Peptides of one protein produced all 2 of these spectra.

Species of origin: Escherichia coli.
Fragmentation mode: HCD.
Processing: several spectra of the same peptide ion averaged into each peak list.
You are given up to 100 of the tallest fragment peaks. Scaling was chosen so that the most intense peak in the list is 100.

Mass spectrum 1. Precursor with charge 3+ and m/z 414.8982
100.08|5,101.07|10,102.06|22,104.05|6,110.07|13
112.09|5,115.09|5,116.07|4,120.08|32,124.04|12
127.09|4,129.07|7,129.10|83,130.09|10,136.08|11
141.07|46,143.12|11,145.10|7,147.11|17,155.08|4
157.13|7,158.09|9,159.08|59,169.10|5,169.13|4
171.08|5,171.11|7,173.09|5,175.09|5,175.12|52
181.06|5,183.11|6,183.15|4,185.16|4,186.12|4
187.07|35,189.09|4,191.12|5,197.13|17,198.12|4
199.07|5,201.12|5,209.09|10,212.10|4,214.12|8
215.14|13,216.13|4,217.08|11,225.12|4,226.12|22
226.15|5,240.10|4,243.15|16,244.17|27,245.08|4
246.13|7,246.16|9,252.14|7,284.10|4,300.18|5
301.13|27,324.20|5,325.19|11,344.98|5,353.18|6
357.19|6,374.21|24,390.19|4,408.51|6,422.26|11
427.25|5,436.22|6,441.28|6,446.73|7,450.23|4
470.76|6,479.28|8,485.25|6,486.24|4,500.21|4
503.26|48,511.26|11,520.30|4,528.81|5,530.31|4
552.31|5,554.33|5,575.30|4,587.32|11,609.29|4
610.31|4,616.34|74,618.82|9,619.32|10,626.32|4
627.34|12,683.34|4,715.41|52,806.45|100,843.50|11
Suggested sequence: GEVNKVIEQAR
Confidence: secure, 99%
Other contenders: none in contention
Identified fragments: Imm-Q (101.07); Imm-E (102.06); Imm-R-NH3 (112.09); y1-NH3 (158.09); a2 (159.08); y1 (175.12); b2 (187.07); y2 (246.16); y3-NH3 (357.19); y3 (374.21); y7^2 (422.26); int. VNKV (441.28); y8-NH3^2 (470.76); y8^2 (479.28); y4-H2O (485.25); y4 (503.26); b5-NH3 (511.26); y9-NH3^2 (520.30); y9^2 (528.81); b6-NH3 (610.31); y5 (616.34); b6 (627.34); y6 (715.41); y7 (843.50)

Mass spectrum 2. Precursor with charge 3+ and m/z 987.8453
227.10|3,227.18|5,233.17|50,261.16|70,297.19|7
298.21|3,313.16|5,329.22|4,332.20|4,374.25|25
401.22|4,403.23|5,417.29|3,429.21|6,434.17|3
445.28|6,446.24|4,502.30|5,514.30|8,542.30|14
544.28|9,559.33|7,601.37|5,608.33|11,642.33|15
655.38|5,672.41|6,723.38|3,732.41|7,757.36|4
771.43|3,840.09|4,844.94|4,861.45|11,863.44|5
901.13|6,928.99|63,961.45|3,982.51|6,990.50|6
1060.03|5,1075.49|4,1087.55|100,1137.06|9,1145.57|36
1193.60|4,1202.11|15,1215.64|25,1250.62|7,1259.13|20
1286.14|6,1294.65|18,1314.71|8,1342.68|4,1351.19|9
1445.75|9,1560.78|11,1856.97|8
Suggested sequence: FLLANLNGFDPAKDMVKPEEMVVLDR
Confidence: secure, 99%
Other contenders: none in contention
Identified fragments: int. PE (227.10); int. LL (227.18); a2 (233.17); b2 (261.16); int. PAK (297.19); int. LLA (298.21); b3 (374.25); y3 (403.23); a4 (417.29); int. NGFD (434.17); b4 (445.28); y4 (502.30); b5-NH3 (542.30); y9^2 (544.28); b5 (559.33); y5 (601.37); y10^2 (608.33); int. PAKDMV (642.33); b6-NH3 (655.38); b6 (672.41); y12^2 (723.38); y6 (732.41); y14^2 (844.94); y7 (861.45); y23^3 (863.44); y24^3 (901.13); y16^2 (928.99); y8 (990.50); y18^2 (1060.03); y9 (1087.55); y20-NH3^2 (1137.06); y20^2 (1145.57); y21-NH3^2 (1193.60); y21^2 (1202.11); y10 (1215.64); y22-NH3^2 (1250.62); y22^2 (1259.13); y23-NH3^2 (1286.14); y23^2 (1294.65); y11 (1314.71); y24-NH3^2 (1342.68); y24^2 (1351.19); y12 (1445.75); y13 (1560.78); y16 (1856.97)

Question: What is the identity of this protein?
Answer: Isoleucine--tRNA ligase (ileS, P00956).

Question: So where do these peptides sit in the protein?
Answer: FLLANLNGFDPAKDMVKPEEMVVLDR (661-686), GEVNKVIEQAR (817-827).

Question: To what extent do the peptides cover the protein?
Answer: In residues: 37 of 938, or 4%.